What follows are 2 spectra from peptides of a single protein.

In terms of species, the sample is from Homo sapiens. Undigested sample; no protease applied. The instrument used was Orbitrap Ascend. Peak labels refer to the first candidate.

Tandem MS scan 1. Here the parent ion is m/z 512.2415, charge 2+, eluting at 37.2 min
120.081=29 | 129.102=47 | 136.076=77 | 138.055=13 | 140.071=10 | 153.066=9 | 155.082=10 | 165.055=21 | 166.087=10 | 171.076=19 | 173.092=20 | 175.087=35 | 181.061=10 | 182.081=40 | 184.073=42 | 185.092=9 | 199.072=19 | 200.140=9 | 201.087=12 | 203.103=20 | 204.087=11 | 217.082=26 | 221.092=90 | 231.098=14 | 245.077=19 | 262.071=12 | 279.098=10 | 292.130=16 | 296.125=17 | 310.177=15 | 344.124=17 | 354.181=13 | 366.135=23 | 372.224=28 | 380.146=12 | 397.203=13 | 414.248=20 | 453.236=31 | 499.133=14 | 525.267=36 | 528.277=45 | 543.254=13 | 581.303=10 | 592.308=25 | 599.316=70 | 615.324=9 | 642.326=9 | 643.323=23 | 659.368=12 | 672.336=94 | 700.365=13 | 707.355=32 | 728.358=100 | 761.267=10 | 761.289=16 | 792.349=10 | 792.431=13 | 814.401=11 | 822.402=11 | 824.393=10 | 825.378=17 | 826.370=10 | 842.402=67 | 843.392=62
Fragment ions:
imm. Y: 136.076
y1: 182.081
y2-NH3: 279.098
y2: 296.125
b4: 528.277
b5-H2O: 581.303
b5: 599.316
a6: 700.365
b6: 728.358
a7: 814.401
b7-H2O: 824.393
b7-NH3: 825.378
b7: 842.402
Best hit: RELEAENY
Certainty: very high
Also possible: none close

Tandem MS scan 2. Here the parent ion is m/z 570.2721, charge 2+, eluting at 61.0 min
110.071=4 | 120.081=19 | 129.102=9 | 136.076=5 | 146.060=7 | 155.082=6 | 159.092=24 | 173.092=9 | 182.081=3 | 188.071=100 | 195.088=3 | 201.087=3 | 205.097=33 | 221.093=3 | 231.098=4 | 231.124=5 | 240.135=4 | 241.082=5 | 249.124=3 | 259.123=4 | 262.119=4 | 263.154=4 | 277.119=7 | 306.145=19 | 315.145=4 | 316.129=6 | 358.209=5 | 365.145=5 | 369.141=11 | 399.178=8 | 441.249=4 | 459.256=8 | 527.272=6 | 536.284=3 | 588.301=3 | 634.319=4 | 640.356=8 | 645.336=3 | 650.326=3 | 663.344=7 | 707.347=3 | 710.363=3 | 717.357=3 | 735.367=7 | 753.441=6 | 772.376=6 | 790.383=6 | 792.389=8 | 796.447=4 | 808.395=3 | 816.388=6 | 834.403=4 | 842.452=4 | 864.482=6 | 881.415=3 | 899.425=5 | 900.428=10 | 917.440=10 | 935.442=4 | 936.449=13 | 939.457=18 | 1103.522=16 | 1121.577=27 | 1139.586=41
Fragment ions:
imm. F: 120.081
imm. W: 159.092
a2: 173.092
b2: 201.087
y1: 205.097
y2: 306.145
int. KSAA: 358.209
y6-H2O: 645.336
y6: 663.344
y7: 792.389
b8-H2O: 816.388
b8: 834.403
b9-H2O: 917.440
b9: 935.442
y8: 939.457
Best hit: EAFEKSAATW
Certainty: very high
Also possible: none close
Looks chimeric with: EEQLLKHGW [z=2] - y2 262.119, y3 399.178, y4 527.272, y5 640.356, y6 753.441

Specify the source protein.
Spectrin beta chain, non-erythrocytic 1 (SPTBN1, Q01082).